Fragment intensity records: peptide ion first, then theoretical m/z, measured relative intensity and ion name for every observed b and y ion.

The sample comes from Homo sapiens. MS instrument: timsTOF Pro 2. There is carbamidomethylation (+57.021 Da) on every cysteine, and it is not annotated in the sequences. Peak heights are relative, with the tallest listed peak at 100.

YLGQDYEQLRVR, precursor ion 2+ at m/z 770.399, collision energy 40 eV
430.288 100 y3
462.235 82 b4
577.262 73 b5
800.474 31 y6
963.537 73 y7
997.426 76 b8
1206.623 12 y9
1266.611 91 b10

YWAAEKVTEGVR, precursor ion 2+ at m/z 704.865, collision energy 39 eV
331.209 38 y3
350.150 74 b2
421.187 56 b3
460.251 30 y4
492.224 35 b4
561.299 33 y5
621.267 6 b5
660.367 98 y6
749.362 6 b6
788.462 41 y7
848.430 6 b7
917.505 83 y8
988.542 100 y9
1059.579 66 y10
1078.520 5 b9
1135.542 27 b10
1234.610 28 b11
1245.659 47 y11

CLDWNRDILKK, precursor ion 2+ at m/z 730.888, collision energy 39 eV
275.208 100 y2
388.292 47 y3
501.376 63 y4
886.547 52 y7
960.399 18 b7
1072.626 24 y8
1073.483 7 b8
1186.567 36 b9
1187.653 23 y9
1314.662 23 b10

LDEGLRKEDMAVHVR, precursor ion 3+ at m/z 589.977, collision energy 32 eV
411.246 44 y3
478.735 72 y8++
510.315 46 y4
528.266 39 b5
581.352 69 y5
620.833 89 y10++
629.808 71 b11++
677.375 48 y11++
684.367 47 b6
705.885 89 y12++
712.392 37 y6
747.872 50 b13++
770.407 100 y13++
812.462 38 b7
827.419 39 y7
827.920 50 y14++
941.505 34 b8
1056.532 43 b9